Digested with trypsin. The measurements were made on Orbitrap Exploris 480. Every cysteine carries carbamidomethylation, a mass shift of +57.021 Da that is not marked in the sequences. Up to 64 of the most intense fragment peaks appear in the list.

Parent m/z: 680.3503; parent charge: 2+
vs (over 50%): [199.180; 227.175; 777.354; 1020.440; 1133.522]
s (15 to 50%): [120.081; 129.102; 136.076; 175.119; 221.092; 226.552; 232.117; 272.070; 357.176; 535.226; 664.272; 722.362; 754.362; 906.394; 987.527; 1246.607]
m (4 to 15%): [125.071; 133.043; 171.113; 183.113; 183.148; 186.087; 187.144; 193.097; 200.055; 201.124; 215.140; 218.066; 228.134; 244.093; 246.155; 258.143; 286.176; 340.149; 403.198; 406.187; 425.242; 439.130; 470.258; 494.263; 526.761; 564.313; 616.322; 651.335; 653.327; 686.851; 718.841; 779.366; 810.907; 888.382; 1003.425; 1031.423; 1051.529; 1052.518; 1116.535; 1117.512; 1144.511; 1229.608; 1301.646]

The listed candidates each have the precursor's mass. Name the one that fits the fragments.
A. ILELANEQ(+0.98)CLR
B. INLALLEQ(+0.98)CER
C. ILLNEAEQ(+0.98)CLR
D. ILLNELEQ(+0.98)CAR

D

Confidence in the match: very high, 99%
Fragment matches: {"imm C(cam)": 133.04, "y1": 175.12, "a2": 199.18, "b2": 227.18, "int. LN": 228.13, "int. NE": 244.09, "y2": 246.16, "int. LNE": 357.18, "y3": 406.19, "int. LLNE": 470.26, "y4": 535.23, "y5": 664.27, "y6": 777.35, "y7-H2O": 888.38, "y7": 906.39, "y8": 1020.44, "y9": 1133.52, "y10": 1246.61}